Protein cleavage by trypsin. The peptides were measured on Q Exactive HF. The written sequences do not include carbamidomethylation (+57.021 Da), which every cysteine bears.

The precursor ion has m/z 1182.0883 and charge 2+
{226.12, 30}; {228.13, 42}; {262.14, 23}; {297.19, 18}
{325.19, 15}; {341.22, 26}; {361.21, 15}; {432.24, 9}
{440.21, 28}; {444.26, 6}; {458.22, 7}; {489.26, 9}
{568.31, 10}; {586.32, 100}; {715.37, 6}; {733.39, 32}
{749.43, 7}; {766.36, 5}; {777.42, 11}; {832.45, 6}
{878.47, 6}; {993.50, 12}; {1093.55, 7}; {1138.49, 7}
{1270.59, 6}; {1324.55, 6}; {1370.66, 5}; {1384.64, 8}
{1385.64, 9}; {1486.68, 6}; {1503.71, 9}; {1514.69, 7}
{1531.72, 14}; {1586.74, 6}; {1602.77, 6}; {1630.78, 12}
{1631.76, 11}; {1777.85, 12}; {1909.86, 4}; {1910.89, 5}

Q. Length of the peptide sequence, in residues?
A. The peptide has 22 residues.

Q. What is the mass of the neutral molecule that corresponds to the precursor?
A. From (m/z − 1.00728) × 2 we get 2362.162 Da.

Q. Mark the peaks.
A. 262.14 (y2 +DK) | 361.21 (y3 +V) | 432.24 (y4 +A) | 489.26 (y5 +G) | 586.32 (y6 +P) | 733.39 (y7 +F) | 832.45 (y8 +V) | 1093.55 (y11 +GGF) | 1370.66 (y13 +YN) | 1586.74 (y15 +TD) | 1909.86 (y18 +GEH) | 228.13 (b2 +IN) | 341.22 (b3 +L) | 777.42 (b7) | 878.47 (b8 +T) | 993.50 (b9 +D) | 1270.59 (b11 +YN) | 1384.64 (b13 +GG) | 1531.72 (b14 +F) | 766.36 (b14 2+) | 1630.78 (b15 +V) | 1777.85 (b16 +F) | 568.31 (y6-H2O) | 715.37 (y7-H2O) | 1514.69 (b14-NH3) | 749.43 (a7) | 1503.71 (a14) | 226.12 (int(PGA)) | 325.19 (int(PGAV)) | 440.21 (int(PGAVD)) | 1385.64 (b13 isotope)

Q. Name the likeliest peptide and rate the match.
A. INLIGEHTDYNGGFVFPGAVDK - 99%

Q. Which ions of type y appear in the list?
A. y2, y3, y4, y5, y6, y7, y8, y11, y13, y15 and y18.

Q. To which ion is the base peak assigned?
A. The signal at m/z 586.32 is annotated y6: the last 6 residues (PGAVDK), charge 1+.

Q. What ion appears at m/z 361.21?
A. m/z 361.21: y3, the last 3 residues (VDK), charge 1+.